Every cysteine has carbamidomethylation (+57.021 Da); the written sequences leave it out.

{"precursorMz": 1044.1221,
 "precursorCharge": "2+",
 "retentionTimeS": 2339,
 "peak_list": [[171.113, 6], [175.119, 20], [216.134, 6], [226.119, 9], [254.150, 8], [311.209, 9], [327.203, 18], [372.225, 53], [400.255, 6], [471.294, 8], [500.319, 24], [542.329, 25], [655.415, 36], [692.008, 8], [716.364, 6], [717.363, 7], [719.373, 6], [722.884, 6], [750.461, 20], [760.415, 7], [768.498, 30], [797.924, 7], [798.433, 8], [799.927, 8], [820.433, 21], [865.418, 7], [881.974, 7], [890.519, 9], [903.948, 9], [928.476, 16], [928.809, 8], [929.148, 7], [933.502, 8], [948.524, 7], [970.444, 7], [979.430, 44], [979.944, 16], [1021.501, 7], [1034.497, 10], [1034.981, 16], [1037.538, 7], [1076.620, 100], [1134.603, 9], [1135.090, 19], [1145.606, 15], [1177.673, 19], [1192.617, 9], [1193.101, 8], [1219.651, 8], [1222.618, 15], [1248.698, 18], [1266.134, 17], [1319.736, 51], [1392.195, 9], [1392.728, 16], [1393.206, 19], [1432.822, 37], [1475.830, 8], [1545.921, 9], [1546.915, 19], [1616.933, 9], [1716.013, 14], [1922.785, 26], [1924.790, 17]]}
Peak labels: 372.225 = y4+ | 500.319 = y5+ +K | 750.461 = y7+ +HI | 1319.736 = y13+ | 1432.822 = y14+ +L | 1545.921 = y15+ +I | 1616.933 = y16+ +A | 216.134 = b2+ +SK | 400.255 = b4+ +LA | 471.294 = b5+ +A | 542.329 = b6+ +A | 655.415 = b7+ +I | 768.498 = b8+ +L | 1716.013 = b17+ | 311.209 = b3-H2O+ | 226.119 = PGA internal | 327.203 = LAAA internal
Plausible peptides:
1) SKLAAAILGGVDQIHIKPGAK: 0.90
PTMs: none | Theoretical neutral mass: 2086.2263 Da | Error: +1.6 ppm | Explained intensity: 36% | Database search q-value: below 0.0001 | Protein match: rRNA 2'-O-methyltransferase fibrillarin (FBL, P22087) | Residues: 142-162 | Protein's organism: Homo sapiens | Neutral mass: 2086.230 Da

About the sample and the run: Organism of origin: Homo sapiens. Sample conditions: strain: HEK293T; material: cells; treatment: paclitaxel (mitotic arrest); time: mitosis; medium: DMEM with 10% fetal bovine serum; extract: anti-FLAG immunoprecipitation, in-gel digest. Peptides were generated by digestion with trypsin. Precursors were fragmented using HCD; instrument: Q Exactive HF.